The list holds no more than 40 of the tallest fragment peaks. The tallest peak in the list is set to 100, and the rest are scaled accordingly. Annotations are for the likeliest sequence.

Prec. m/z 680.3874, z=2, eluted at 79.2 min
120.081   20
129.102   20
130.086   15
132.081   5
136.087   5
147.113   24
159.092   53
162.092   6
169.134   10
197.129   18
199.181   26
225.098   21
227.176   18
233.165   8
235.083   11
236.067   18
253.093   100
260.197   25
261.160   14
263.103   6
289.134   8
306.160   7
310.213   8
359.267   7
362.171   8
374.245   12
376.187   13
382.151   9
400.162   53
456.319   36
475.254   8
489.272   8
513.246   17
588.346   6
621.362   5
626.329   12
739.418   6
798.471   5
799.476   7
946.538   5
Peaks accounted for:
b2	253.093
b3	400.162
internal II-CO	199.181
y2	260.197
y1	147.113
a2	225.098
y1-H2O	129.102
Imm-F	120.081
internal II	227.176
b4	513.246
y1-NH3	130.086
internal FI	261.160
internal LFD	376.187
b5	626.329
internal FII	374.245
b2-H2O	235.083
b3-H2O	382.151
internal FDV	362.171
internal FI-CO	233.165
internal ILFD	489.272
internal LFDV	475.254
y3	359.267
b6	739.418
internal FD	263.103
y5	621.362
Matches: {"DHFIILFDVIK": "secure"}
Modified residues: none
Error: +0.3 ppm
Backbone bonds with an ion: 8 of 10
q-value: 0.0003
Protein: Adenylate/guanylate cyclase catalytic domain protein (TDE_0205, Q73R86)
Position in protein: 208-218
Protein's organism: Treponema denticola
Precursor neutral mass: 1358.760 Da
Order not shown by the fragments: D1-H2, F7-D8

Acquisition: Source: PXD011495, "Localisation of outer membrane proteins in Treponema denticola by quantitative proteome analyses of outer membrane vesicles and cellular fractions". The material is from Treponema denticola ATCC 35405. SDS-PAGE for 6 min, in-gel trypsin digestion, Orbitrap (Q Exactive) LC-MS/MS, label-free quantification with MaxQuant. Sample details: strain: ATCC 35405. Proteolysis: trypsin. Instrument: Q Exactive (fragmentation by HCD).